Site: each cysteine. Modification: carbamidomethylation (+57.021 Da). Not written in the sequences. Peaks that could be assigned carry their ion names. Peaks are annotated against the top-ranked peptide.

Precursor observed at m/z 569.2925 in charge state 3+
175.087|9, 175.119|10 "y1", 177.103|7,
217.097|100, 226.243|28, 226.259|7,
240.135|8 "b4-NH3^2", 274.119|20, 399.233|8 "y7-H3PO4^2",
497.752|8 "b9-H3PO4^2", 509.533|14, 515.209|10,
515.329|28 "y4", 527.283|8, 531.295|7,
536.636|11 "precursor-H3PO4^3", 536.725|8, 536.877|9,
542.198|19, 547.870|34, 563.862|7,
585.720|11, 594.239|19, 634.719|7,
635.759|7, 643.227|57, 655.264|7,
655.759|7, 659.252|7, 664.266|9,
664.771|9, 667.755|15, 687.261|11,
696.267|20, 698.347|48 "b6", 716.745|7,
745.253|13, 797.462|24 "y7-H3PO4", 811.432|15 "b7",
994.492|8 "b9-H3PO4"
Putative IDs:
* RLPESDINS[Phospho]VNLLR (prob. 0.90)
Modifications: phosphorylation on S9 | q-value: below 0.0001 | Neutral mass: 1704.856 Da | Order not fixed by the main ion series: R1-D6, N8-V10, N11-L13

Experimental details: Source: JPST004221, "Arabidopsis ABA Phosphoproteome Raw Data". The specimen is from Arabidopsis thaliana. The sample: strain: Col-0; genotype: wild type; material: root; treatment: abscisic acid (ABA); dose: 50 µM; time: 0 min; extract: phosphopeptide enrichment (HAMMOC). Protease for the digest: trypsin. The spectra come from Q Exactive, and fragmentation was by HCD.